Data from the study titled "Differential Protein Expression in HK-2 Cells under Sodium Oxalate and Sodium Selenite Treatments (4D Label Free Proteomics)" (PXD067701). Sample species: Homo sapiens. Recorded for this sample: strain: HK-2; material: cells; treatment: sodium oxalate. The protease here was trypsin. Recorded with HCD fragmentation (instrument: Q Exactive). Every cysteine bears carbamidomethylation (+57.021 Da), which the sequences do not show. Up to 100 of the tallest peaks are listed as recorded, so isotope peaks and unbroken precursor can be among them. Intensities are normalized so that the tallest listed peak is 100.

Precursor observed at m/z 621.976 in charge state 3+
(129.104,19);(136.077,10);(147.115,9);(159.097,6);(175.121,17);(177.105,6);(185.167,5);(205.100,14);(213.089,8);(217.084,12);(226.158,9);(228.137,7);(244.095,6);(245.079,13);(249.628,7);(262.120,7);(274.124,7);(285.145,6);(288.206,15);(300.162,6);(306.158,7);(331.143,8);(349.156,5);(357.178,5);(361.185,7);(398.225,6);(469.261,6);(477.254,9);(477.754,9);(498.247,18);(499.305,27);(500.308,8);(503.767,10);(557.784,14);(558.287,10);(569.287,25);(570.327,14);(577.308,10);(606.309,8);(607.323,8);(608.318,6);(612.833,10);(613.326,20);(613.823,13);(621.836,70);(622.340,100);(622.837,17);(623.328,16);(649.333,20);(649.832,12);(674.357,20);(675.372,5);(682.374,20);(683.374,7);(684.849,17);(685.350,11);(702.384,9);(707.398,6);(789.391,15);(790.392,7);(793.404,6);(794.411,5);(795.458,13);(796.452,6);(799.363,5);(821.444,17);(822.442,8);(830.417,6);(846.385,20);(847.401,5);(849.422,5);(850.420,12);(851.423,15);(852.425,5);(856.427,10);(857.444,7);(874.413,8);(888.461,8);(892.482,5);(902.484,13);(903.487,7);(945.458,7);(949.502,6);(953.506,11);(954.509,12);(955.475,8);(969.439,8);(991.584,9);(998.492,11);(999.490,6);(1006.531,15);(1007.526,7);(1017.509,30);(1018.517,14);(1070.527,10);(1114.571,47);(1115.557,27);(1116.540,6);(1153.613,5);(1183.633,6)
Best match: FGGSFAGSFGGAGGHAPGVAR - 99%
PTMs: none; Explained intensity: 22%; Backbone bonds with an ion: 13 of 20; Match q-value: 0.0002; From protein: Heterogeneous nuclear ribonucleoprotein M (HNRNPM, P52272); Order taken from the database: F1-G2, G7-S8, H15-A16, P17-A20
Ion assignments: y1 = 175.121; a2 = 177.105; b2 = 205.100; internal-GVA = 228.137; b3 = 262.120; internal-HAP = 306.158; b4-H2O = 331.143; b4 = 349.156; y5 = 499.305; y5 iso1 = 500.308; y12++ = 503.767; y13++ = 577.308; y15++ = 649.333; y15++ iso1 = 649.832; y16++ = 684.849; y16++ iso1 = 685.350; y7 = 707.398; y9 = 821.444; y9 iso1 = 822.442; y19++ = 830.417; y20-NH3++ = 850.420; y10 = 892.482; y11 = 949.502; y12 = 1006.531; y12 iso1 = 1007.526; y13 = 1153.613